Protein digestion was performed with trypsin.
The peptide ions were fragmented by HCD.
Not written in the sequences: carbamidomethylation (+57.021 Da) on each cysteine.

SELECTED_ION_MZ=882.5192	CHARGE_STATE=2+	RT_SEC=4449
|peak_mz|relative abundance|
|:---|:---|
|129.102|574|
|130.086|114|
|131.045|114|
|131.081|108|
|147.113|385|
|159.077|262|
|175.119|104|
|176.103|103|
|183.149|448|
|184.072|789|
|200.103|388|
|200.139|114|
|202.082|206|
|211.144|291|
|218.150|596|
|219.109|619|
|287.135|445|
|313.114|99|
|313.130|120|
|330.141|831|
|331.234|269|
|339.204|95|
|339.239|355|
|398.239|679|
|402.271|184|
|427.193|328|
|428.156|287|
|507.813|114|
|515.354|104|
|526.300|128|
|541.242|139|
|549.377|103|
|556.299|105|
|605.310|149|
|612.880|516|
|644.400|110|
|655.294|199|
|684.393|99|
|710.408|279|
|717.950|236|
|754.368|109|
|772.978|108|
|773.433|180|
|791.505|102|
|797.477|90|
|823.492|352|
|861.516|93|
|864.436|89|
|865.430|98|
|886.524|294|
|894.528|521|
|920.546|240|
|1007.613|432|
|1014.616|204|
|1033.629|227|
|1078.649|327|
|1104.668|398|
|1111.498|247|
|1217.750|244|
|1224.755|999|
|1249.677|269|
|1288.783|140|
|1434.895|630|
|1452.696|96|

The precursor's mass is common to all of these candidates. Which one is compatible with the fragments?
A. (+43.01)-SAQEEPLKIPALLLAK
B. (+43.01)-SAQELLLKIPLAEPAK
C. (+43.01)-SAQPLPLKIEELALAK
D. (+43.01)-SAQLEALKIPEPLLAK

Answer: C, (+43.01)-SAQPLPLKIEELALAK.

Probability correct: 0.99
Fragment matches: 129.102 y1-H2O, 130.086 y1-NH3, 131.045 b1, 147.113 y1, 183.149 int PL-CO, 184.072 b2-H2O, 200.103 int AQ, 200.139 y2-H2O, 202.082 b2, 211.144 int PL, 218.150 y2, 313.114 b3-NH3, 330.141 b3, 331.234 y3, 339.204 int QPL, 339.239 int PLK, 402.271 y4, 427.193 b4, 507.813 y9²⁺, 515.354 y5, 549.377 int PLPLK, 612.880 y11²⁺, 644.400 y6, 710.408 int PLKIEE, 717.950 y13²⁺, 772.978 y14-H2O²⁺, 773.433 y7, 886.524 y8, 1014.616 y9, 1224.755 y11, 1249.677 b11, 1434.895 y13